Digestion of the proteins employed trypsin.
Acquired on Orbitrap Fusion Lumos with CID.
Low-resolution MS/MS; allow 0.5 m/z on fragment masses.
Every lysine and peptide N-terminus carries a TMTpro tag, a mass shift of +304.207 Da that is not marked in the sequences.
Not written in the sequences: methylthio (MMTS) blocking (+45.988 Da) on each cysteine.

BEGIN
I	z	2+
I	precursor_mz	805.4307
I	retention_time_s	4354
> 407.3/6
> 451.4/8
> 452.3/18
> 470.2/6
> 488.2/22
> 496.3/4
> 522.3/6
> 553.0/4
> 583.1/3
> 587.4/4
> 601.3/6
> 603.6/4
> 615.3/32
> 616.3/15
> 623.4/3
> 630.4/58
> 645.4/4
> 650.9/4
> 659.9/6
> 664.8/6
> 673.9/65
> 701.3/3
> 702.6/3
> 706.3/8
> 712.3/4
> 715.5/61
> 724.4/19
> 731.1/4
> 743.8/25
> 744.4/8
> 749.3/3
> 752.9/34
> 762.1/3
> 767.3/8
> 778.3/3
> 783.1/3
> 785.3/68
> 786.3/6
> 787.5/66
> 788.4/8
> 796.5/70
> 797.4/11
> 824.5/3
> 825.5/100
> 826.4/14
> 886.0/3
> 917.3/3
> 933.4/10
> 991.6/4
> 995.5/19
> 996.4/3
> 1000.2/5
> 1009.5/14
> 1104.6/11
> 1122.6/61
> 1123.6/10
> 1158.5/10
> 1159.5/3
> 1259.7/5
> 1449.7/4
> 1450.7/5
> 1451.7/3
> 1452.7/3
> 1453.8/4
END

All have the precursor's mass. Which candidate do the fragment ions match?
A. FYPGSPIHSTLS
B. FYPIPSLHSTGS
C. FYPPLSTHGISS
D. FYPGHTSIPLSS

Choice B, FYPIPSLHSTGS. b and y ions that find a matching peak: 8 for A, 16 for B, 8 for C and 7 for D.

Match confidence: very high, 99%
Peak annotations:
- 452.3: b1
- 470.2: y5-18
- 488.2: y5
- 587.4: a2
- 601.3: y6
- 615.3: b2
- 616.3: b2 isotope
- 630.4: b8^2
- 673.9: b9^2
- 712.3: b3
- 724.4: b10^2
- 752.9: b11^2
- 767.3: y8-18
- 785.3: y8
- 786.3: y8 isotope
- 796.5: precursor-18^2
- 825.5: b4
- 826.4: b4 isotope
- 991.6: b6-18
- 995.5: y10
- 996.4: y10 isotope
- 1009.5: b6
- 1104.6: b7-18
- 1122.6: b7
- 1123.6: b7 isotope
- 1158.5: y11
- 1159.5: y11 isotope
- 1259.7: b8